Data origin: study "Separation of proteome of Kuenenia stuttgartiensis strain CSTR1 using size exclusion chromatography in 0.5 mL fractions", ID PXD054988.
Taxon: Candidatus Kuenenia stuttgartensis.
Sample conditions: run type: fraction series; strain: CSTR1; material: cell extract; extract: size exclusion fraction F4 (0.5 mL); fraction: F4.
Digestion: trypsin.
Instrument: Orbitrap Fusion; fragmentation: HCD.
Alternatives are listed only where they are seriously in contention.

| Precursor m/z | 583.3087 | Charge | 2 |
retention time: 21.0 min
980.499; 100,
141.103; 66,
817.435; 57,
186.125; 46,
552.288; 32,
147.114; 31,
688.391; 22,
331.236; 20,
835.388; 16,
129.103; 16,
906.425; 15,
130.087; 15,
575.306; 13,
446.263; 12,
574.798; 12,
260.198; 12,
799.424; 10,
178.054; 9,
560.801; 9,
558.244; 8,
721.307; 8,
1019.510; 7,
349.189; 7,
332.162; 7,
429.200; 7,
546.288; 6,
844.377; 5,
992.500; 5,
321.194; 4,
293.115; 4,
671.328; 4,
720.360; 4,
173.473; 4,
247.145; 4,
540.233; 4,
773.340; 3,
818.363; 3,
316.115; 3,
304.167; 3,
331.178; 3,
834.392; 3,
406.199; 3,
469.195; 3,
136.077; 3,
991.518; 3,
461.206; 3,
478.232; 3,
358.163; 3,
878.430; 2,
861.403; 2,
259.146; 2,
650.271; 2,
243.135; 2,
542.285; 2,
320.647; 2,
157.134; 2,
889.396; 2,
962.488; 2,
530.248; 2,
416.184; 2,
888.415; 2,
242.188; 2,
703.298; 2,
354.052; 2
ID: [+57.0215]-KYELEDALK - fair or K[+57.0215]YELEDALK - speculative
Localization is not certain.
Taxon: Kuenenia stuttgartiensis; Precursor neutral mass: 1164.603 Da
Labelled peaks (top candidate):
  129.10 y1-H2O
  130.09 y1-NH3
  136.08 Imm-Y
  147.11 y1
  186.13 b1
  242.19 y2-H2O
  243.14 int EL
  260.20 y2
  293.12 int YE
  316.12 int EDA
  321.19 a2
  331.18 b2-H2O
  331.24 y3
  332.16 b2-NH3
  349.19 b2
  358.16 int LED
  406.20 int YEL
  429.20 int LEDA
  446.26 y4
  461.21 b3-NH3
  478.23 b3
  574.80 p-NH3++
  575.31 y5
  688.39 y6
  720.36 b5
  799.42 y7-H2O
  817.44 y7
  818.36 b6-NH3
  835.39 b6
  878.43 a7
  888.42 b7-H2O
  889.40 b7-NH3
  906.43 b7
  962.49 y8-H2O
  980.50 y8
  991.52 a8
  1019.51 b8